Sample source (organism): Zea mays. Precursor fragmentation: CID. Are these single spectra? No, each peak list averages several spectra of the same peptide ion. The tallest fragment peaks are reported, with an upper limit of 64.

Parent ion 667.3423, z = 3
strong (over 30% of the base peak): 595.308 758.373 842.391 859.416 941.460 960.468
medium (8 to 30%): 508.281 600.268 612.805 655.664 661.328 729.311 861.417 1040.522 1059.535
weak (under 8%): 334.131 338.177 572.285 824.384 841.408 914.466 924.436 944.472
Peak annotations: 338.177 -> y2 +YR, 508.281 -> y4 +GL, 595.308 -> y5 +S, 758.373 -> y6 +Y, 859.416 -> y7 +T, 960.468 -> y8 +T, 1059.535 -> y9 +V, 600.268 -> b5, 729.311 -> b6 +E, 842.391 -> b7 +L, 941.460 -> b8 +V, 1040.522 -> b9 +V, 841.408 -> y7-H2O, 824.384 -> b7-H2O, 612.805 -> b11-H2O 2+, 661.328 -> p-H2O 3+
Match: LGHEYELVVTTYSGLYR
Chance of being right: 99%
PTMs: none
Elemental formula: C92H138N22O28
Explained intensity: 93%
Residues whose order the peaks leave open: L1-Y5, G14-L15, Y16-R17